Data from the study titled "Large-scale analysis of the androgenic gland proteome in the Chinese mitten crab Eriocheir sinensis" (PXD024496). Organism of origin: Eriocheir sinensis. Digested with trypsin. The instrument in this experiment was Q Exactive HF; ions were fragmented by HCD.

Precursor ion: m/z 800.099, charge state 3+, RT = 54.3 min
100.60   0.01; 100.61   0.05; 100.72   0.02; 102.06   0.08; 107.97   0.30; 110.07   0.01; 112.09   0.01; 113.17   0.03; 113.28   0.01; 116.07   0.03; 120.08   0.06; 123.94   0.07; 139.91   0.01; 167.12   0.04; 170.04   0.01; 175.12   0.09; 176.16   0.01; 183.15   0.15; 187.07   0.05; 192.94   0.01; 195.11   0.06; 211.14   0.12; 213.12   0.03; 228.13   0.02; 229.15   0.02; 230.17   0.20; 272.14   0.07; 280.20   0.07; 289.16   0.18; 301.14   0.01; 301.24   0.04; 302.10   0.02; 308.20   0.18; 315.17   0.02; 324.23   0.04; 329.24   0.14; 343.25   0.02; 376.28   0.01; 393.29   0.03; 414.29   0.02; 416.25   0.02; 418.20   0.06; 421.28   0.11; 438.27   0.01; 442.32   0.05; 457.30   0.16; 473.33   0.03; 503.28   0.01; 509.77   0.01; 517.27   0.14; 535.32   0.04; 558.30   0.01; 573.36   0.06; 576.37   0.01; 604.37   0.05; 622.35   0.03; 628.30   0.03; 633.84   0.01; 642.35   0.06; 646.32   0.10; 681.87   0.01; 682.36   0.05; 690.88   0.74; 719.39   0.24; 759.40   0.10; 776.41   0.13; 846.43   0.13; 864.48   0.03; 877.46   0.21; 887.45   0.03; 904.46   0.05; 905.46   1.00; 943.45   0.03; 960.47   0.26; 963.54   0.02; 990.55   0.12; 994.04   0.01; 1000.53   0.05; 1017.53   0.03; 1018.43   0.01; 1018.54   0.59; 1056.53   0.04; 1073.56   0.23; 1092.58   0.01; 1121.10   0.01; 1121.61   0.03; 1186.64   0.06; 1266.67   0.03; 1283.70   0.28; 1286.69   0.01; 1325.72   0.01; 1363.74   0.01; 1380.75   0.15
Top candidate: [+229.1629]-VQFDGELPPILNSLEVENR
Posterior probability: 0.99
Mods: a TMT 6/10/11-plex tag on the N-terminus
Matched intensity: 85%
Peak identities:
102.06 → immonium E
112.09 → immonium R-NH3
120.08 → immonium F
167.12 → internal-PP-CO
175.12 → y1
183.15 → internal-LP-CO
187.07 → internal-GE
195.11 → internal-PP
211.14 → internal-LP
228.13 → internal-LN
230.17 → cleaved tag
272.14 → y2-NH3
289.16 → y2
301.24 → a1
302.10 → internal-DGE
308.20 → internal-LPP
315.17 → internal-LNS
324.23 → internal-PIL
329.24 → b1
418.20 → y3
421.28 → internal-LPPI
438.27 → internal-PILN
457.30 → b2
517.27 → y4
535.32 → internal-PPILN
576.37 → a3
604.37 → b3
622.35 → internal-PPILNS
628.30 → y5-H2O
633.84 → y11-NH3²⁺
642.35 → y11²⁺
646.32 → y5
681.87 → y12-H2O²⁺
682.36 → y12-NH3²⁺
690.88 → y12²⁺
719.39 → b4
759.40 → y6
776.41 → b5
846.43 → y7
877.46 → a6
887.45 → b6-H2O
905.46 → b6
943.45 → y8-NH3
960.47 → y8
990.55 → a7
1000.53 → b7-H2O
1018.54 → b7
1056.53 → y9-NH3
1073.56 → y9
1186.64 → y10
1266.67 → y11-NH3
1283.70 → y11
1325.72 → b10
1380.75 → y12